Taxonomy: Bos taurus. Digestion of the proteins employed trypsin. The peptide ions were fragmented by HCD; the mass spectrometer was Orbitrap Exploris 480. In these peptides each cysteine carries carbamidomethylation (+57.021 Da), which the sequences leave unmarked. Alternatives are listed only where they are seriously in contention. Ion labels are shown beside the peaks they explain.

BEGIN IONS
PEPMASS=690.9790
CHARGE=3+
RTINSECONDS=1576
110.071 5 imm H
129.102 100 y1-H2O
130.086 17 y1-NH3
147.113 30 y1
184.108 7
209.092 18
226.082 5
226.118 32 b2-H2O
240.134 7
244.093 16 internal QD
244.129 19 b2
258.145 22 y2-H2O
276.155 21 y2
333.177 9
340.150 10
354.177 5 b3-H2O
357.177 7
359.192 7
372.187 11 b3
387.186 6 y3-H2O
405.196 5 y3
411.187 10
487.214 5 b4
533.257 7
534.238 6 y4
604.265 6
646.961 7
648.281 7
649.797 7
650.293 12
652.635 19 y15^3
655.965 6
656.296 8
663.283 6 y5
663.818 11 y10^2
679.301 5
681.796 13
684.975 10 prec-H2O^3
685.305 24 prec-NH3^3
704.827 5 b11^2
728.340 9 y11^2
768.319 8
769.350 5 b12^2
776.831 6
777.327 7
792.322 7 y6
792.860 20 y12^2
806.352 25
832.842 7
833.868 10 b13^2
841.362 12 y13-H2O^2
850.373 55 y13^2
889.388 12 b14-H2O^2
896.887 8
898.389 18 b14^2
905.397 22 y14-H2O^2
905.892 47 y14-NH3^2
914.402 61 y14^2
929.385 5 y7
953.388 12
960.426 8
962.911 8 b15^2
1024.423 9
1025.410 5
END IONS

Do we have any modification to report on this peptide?
None to report.

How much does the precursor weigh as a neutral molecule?
2069.915 Da, which is the difference m/z − 1.00728 multiplied by 3.

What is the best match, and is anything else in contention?
1. DKQDEEQRLHEEEEEK (0.99)